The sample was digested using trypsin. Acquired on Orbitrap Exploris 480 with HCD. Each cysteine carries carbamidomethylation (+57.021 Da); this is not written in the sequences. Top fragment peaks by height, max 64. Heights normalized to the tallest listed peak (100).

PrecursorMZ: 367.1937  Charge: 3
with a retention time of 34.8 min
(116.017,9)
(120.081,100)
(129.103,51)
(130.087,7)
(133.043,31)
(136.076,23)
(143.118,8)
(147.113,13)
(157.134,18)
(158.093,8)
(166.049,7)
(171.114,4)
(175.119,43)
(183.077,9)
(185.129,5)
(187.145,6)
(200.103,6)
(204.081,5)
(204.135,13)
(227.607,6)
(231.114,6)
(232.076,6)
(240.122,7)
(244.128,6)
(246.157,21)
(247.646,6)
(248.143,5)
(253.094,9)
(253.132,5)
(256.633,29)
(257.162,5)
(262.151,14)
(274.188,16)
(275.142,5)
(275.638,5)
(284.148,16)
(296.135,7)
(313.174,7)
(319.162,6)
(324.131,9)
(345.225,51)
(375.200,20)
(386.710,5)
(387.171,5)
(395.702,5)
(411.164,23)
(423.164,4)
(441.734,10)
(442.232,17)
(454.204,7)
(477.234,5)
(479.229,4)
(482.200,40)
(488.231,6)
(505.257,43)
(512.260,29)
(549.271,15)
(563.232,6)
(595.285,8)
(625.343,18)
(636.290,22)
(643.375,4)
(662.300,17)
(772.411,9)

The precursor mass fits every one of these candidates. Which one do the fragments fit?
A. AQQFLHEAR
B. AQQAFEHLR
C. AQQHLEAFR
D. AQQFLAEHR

Answer: A

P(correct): 99%
Marked peaks:
mz,ion
120.081,immonium F
175.119,y1
256.633,y4^2
512.260,y4
246.157,y2
375.200,y3
625.343,y5
441.734,y7-H2O^2
772.411,y6
183.077,b2-NH3
158.093,y1-NH3
313.174,y5^2
200.103,b2
386.710,y6^2
Likely also present: SAHDALCAVR, 3+, precursor 367.18. Ions: y2 274.188, b3 296.135, y3 345.225, b4 411.164, b5 482.200, y4 505.257, b6 595.285